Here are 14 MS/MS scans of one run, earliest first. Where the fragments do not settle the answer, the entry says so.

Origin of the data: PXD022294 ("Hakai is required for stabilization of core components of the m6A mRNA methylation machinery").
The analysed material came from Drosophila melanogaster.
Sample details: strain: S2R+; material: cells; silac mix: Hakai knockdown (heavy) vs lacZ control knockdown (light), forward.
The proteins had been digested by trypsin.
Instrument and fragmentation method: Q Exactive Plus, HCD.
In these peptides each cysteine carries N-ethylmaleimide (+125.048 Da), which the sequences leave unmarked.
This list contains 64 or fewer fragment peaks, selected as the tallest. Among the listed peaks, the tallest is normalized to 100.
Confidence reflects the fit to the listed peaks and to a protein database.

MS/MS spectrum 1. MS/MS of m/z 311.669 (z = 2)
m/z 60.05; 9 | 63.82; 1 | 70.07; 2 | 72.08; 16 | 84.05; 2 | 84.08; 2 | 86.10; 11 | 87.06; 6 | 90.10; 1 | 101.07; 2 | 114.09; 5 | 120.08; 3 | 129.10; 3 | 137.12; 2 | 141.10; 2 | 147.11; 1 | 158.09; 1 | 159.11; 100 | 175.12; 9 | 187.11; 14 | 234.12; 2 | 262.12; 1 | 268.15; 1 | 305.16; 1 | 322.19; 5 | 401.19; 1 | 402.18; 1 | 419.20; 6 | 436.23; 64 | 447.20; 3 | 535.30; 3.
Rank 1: unassigned

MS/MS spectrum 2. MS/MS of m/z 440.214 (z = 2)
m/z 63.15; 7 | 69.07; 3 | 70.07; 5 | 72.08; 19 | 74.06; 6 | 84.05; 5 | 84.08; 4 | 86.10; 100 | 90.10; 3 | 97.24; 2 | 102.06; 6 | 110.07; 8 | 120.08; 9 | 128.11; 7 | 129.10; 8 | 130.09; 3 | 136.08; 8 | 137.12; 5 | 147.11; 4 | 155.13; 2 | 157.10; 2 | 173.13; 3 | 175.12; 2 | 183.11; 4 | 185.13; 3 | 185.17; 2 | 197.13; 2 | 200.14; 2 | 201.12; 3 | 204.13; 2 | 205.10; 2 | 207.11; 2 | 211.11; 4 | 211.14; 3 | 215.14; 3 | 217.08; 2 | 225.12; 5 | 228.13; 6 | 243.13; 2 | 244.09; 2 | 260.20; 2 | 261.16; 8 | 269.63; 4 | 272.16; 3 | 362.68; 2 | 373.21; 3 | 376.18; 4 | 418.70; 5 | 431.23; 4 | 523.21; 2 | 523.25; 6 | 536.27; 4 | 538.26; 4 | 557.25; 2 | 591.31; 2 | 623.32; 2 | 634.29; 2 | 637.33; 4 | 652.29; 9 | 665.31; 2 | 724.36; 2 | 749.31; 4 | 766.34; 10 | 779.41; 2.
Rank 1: ELNDFNK, probability 0.50
Ion assignments: immonium E-H2O = 84.05, immonium K-NH3 = 84.08, immonium L/I = 86.10, a1 = 102.06, immonium F = 120.08, y1-H2O = 129.10, y1-NH3 = 130.09, y1 = 147.11, int LN-CO = 200.14, a2 = 215.14, b2-H2O = 225.12, int LN = 228.13, b2 = 243.13, y2 = 261.16, y4 = 523.25

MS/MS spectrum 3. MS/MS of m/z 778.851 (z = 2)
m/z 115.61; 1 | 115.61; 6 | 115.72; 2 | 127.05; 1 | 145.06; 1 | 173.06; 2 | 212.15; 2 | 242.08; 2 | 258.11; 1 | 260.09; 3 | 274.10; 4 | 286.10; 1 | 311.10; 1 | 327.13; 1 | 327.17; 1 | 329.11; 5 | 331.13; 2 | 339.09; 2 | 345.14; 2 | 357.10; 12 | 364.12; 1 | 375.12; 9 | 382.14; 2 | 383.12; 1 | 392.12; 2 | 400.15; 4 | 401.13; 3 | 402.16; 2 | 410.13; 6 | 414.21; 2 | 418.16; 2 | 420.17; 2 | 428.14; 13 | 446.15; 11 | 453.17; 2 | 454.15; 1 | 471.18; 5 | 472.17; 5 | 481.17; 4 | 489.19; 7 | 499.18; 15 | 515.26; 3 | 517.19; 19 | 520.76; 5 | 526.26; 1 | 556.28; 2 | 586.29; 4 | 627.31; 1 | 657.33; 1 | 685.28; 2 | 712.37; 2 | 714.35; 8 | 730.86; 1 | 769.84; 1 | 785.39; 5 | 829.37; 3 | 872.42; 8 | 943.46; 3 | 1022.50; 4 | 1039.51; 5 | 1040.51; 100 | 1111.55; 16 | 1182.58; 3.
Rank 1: unassigned

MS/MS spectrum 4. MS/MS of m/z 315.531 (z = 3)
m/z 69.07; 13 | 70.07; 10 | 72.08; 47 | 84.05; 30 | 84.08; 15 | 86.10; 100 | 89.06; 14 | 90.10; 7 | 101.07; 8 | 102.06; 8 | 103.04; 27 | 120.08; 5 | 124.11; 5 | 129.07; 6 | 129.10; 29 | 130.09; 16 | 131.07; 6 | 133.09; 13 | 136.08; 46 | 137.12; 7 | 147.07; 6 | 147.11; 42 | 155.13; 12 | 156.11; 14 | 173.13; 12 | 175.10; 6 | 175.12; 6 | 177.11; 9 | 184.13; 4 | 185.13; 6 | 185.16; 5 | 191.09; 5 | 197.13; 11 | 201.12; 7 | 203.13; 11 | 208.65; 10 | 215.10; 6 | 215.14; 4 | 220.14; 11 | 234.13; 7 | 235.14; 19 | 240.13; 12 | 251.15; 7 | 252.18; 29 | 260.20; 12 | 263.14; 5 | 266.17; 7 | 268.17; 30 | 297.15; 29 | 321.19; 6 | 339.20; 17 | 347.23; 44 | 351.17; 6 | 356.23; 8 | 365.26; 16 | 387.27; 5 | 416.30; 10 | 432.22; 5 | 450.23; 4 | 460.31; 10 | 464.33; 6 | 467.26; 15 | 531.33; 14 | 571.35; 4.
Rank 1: unassigned

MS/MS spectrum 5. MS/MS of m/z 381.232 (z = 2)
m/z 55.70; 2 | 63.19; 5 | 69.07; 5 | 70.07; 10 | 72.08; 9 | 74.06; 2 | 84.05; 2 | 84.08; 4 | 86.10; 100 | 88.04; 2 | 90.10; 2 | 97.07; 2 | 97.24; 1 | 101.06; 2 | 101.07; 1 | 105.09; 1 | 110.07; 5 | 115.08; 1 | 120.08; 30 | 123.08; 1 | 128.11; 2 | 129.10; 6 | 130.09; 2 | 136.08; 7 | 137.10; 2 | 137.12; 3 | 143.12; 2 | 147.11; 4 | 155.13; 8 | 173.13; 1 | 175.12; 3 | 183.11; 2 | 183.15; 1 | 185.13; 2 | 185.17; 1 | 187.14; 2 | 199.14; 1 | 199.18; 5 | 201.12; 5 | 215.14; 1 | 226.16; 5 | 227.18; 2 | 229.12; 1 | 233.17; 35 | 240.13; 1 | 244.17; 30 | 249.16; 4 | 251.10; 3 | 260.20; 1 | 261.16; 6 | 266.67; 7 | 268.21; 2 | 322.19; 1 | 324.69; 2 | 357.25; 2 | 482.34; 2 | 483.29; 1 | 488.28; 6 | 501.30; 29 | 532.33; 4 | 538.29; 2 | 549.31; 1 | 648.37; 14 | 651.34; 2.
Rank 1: LFGSLPK, probability 0.80
Ion assignments: immonium P = 70.07, immonium K-NH3 = 84.08, immonium L/I = 86.10, immonium F = 120.08, y1-H2O = 129.10, y1-NH3 = 130.09, y1 = 147.11, int SL-CO = 173.13, int SL-H2O = 183.11, int SL = 201.12, y2-H2O = 226.16, a2 = 233.17, y2 = 244.17, b2 = 261.16, y6++ = 324.69, y3 = 357.25, y5-H2O = 483.29, y5 = 501.30, y6 = 648.37

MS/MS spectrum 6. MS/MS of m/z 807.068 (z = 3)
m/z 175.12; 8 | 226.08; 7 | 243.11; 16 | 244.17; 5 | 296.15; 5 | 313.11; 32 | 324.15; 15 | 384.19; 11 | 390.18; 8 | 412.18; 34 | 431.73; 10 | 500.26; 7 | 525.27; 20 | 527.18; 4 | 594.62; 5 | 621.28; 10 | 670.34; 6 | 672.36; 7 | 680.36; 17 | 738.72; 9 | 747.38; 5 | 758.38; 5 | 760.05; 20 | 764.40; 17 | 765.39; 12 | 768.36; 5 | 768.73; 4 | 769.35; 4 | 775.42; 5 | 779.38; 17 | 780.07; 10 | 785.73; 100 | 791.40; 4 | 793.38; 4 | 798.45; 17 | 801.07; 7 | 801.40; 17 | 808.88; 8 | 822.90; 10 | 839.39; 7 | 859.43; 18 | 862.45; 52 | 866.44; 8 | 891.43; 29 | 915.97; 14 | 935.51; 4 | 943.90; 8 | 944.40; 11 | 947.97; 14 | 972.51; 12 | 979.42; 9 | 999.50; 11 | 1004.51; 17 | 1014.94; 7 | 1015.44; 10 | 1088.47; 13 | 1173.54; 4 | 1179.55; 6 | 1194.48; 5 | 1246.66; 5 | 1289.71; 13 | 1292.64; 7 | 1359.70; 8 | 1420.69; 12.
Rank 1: unknown

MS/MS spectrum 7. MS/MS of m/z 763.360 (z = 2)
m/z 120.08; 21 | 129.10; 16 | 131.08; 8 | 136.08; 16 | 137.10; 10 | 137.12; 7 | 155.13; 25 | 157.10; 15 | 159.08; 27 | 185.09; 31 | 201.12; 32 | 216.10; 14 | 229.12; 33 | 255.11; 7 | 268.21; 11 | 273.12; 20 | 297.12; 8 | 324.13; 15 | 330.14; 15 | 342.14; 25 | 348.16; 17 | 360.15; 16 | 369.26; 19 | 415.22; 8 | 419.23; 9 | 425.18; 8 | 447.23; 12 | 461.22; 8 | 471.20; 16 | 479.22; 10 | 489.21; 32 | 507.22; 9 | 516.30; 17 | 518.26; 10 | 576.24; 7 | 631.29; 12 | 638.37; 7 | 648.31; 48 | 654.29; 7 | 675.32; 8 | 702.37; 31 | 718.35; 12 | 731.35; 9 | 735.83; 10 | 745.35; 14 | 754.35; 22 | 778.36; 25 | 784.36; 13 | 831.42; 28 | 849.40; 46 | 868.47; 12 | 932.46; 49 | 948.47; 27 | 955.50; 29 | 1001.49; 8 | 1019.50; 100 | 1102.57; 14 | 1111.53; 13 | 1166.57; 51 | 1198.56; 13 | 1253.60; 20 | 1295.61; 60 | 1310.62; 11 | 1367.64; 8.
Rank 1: no confident match

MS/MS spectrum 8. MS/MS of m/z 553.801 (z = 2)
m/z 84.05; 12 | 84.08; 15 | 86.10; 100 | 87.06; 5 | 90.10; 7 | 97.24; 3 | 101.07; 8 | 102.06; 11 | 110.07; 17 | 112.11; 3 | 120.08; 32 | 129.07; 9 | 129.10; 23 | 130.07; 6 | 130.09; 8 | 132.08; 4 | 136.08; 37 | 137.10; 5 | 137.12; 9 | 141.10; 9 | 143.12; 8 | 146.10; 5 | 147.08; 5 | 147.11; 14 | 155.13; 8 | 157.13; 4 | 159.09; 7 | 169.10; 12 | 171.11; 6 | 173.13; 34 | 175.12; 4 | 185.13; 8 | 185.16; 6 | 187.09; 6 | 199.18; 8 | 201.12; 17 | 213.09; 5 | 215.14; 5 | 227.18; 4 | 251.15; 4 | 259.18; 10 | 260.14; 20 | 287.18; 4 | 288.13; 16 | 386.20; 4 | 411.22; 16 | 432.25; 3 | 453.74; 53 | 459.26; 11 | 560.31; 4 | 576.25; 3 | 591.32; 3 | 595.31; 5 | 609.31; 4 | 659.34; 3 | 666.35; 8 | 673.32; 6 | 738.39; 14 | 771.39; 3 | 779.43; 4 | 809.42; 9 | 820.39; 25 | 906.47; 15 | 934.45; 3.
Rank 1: unknown

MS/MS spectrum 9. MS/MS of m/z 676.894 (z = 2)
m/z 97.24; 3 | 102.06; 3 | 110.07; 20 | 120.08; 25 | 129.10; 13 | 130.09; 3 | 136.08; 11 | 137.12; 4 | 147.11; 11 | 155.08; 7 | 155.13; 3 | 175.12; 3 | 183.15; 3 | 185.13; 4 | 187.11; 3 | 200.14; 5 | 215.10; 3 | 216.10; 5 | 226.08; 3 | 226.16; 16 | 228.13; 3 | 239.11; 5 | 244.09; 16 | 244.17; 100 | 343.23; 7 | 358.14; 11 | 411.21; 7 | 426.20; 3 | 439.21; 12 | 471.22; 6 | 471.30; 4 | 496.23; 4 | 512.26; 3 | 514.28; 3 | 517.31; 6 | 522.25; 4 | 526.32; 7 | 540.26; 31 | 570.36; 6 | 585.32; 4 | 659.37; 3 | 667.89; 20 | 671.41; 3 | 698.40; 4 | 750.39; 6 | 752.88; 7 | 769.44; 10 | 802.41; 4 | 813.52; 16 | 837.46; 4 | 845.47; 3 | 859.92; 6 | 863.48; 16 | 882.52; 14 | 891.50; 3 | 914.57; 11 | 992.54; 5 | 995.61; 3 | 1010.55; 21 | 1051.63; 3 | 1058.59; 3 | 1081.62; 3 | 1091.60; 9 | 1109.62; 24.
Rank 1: no peptide assigned

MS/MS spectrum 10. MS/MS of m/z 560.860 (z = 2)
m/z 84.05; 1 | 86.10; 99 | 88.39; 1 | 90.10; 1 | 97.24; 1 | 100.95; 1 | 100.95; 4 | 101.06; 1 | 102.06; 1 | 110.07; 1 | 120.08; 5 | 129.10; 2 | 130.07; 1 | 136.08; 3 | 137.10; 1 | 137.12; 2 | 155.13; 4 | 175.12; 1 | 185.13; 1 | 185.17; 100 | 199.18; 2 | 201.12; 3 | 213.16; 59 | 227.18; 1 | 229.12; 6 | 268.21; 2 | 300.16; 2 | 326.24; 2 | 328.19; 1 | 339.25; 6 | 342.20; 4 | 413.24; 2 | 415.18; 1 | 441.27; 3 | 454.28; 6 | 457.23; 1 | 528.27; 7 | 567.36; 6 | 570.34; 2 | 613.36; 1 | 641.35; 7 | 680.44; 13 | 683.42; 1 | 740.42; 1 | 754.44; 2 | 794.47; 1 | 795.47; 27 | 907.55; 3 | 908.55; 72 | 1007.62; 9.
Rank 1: VLEVIGHILK, probability 0.25
Ion assignments: immonium E-H2O = 84.05, immonium L/I = 86.10, immonium E = 102.06, immonium H = 110.07, y1-H2O = 129.10, a2 = 185.17, int IL-CO = 199.18, int EV-CO = 201.12, b2 = 213.16, int IL = 227.18, int EV = 229.12, b3 = 342.20, b4 = 441.27, y5 = 567.36, y6 = 680.44, y8 = 908.55

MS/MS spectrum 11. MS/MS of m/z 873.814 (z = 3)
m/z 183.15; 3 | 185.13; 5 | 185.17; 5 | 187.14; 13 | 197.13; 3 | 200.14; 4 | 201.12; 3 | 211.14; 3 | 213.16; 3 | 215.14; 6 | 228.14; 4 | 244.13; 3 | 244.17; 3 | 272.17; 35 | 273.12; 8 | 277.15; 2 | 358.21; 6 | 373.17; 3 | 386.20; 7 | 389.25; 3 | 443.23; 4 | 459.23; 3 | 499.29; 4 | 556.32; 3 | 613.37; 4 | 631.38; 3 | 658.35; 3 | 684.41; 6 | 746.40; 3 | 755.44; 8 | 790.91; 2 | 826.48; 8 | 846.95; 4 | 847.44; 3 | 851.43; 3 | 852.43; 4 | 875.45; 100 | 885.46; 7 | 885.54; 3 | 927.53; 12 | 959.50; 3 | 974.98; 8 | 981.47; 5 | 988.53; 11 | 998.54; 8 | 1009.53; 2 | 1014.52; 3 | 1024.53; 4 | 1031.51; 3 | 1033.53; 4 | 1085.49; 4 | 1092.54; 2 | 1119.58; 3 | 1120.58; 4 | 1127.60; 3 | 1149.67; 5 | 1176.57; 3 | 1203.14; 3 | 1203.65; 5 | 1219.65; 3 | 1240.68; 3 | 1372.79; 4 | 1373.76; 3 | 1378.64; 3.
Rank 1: TISSVLQAHVISNDNLTAAALLDPR, probability 0.90
Protein: DREF transcription factor (Dref, O96083) | Taxon: Drosophila melanogaster
Ion assignments: a2 = 187.14, b2-H2O = 197.13, b2 = 215.14, int TAA = 244.13, y2 = 272.17, y5 = 613.37, y6 = 684.41, y7 = 755.44, y8 = 826.48, b16++ = 846.95, y9 = 927.53, b11 = 1149.67, y23++ = 1203.14, y23++ iso1 = 1203.65

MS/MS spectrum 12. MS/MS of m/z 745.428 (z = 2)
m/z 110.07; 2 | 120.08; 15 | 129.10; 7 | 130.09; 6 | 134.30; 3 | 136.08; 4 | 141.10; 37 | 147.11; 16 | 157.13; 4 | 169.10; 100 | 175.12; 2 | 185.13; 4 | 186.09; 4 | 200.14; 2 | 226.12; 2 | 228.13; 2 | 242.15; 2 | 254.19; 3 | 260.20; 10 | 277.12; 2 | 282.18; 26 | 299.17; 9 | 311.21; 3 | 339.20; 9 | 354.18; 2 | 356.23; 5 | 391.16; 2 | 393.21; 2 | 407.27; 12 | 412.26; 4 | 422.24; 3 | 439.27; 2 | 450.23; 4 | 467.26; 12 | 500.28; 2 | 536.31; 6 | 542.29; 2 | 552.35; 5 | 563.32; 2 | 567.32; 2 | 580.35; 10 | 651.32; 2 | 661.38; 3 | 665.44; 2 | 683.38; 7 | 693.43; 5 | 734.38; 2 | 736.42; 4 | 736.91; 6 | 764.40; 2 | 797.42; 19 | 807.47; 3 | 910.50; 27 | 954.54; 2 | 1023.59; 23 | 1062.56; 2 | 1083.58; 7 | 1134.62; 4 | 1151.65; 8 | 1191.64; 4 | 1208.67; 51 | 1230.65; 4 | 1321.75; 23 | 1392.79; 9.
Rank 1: no reliable match

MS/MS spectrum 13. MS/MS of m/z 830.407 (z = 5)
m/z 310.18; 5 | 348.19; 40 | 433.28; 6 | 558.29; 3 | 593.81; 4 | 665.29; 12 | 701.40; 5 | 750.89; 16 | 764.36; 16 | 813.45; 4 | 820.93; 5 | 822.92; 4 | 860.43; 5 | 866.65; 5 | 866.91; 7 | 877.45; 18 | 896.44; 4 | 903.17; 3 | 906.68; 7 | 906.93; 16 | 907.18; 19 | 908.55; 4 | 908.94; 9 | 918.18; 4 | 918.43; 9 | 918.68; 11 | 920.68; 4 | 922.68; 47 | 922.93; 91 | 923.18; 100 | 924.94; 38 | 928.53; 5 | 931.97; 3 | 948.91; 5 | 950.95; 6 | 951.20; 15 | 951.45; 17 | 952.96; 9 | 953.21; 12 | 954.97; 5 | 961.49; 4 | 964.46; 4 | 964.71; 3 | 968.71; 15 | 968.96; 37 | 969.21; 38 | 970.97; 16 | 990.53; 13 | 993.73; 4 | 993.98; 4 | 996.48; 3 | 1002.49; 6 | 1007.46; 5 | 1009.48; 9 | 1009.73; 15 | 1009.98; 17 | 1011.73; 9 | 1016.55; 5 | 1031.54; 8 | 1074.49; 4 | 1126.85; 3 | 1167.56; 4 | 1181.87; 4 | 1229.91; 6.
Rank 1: IYAIPQHIM[Oxidation]IGSGTQLFDHIAECLSNFM[Oxidation]AEHNVYK, probability 0.60
Ion assignments: y2 = 310.18, b3 = 348.19, y7 = 860.43, y15++ = 948.91, y8 = 1007.46, y31+++ = 1229.91

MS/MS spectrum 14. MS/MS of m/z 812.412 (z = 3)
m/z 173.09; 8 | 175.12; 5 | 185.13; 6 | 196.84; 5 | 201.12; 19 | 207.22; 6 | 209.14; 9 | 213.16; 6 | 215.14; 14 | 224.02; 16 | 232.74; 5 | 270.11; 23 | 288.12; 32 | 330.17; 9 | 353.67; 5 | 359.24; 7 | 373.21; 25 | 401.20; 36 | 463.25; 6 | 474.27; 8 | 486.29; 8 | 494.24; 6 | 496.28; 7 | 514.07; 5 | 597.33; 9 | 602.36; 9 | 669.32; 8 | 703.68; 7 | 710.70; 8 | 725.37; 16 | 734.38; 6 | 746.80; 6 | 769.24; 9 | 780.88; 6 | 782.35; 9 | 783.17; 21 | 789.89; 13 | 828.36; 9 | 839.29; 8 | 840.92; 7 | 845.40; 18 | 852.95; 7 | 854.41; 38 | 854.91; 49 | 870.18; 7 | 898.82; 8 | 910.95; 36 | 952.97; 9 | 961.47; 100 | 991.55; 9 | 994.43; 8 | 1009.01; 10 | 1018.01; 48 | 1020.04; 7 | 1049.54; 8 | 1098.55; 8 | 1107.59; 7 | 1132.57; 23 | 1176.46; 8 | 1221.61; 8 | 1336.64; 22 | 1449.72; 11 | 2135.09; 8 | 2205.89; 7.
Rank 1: no confident match